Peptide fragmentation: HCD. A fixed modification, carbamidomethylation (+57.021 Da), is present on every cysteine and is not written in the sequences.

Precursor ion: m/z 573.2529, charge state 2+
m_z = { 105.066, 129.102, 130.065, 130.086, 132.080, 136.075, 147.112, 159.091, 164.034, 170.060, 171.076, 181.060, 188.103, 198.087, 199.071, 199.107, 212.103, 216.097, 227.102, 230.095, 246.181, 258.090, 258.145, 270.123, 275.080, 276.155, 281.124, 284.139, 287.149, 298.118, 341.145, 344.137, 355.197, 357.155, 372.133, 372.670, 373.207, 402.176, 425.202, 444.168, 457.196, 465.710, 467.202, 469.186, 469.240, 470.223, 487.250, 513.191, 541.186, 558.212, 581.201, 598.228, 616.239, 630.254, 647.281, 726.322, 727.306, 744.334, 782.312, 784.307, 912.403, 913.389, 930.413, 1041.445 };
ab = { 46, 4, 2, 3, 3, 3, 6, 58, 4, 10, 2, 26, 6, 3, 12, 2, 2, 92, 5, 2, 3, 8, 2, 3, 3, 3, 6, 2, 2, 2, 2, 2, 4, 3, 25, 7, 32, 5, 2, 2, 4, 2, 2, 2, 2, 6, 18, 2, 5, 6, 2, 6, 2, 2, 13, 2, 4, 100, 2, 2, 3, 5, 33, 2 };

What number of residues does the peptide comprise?
It has 9 residues.

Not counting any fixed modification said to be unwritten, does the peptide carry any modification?
Negative.

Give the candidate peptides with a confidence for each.
SQWPCNPEK 0.99

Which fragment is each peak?
147.112,y1
276.155,y2
373.207,y3
487.250,y4
647.281,y5
744.334,y6
372.670,y6++
930.413,y7
465.710,y7++
216.097,b2
402.176,b3
129.102,y1-H2O
130.086,y1-NH3
258.145,y2-H2O
355.197,y3-H2O
469.240,y4-H2O
470.223,y4-NH3
630.254,y5-NH3
726.322,y6-H2O
727.306,y6-NH3
912.403,y7-H2O
913.389,y7-NH3
457.196,y7-NH3++
1041.445,y8-NH3
198.087,b2-H2O
199.071,b2-NH3
188.103,a2
199.107,internal-PE-CO
212.103,internal-NP
227.102,internal-PE
230.095,internal-PC-CO
258.090,internal-PC
275.080,internal-CN
284.139,internal-WP
341.145,internal-NPE
372.133,internal-PCN
444.168,internal-WPC
469.186,internal-PCNP
558.212,internal-WPCN
598.228,internal-PCNPE
159.091,Imm-W

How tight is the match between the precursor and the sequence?
Computed m/z 573.2558, giving -5.1 ppm error.

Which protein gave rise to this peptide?
Phosphoenolpyruvate carboxykinase [GTP], mitochondrial (PCK2, Q16822), residues 226 to 234.

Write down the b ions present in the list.
b2 and b3.

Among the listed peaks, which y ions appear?
y1, y2, y3, y4, y5, y6 and y7.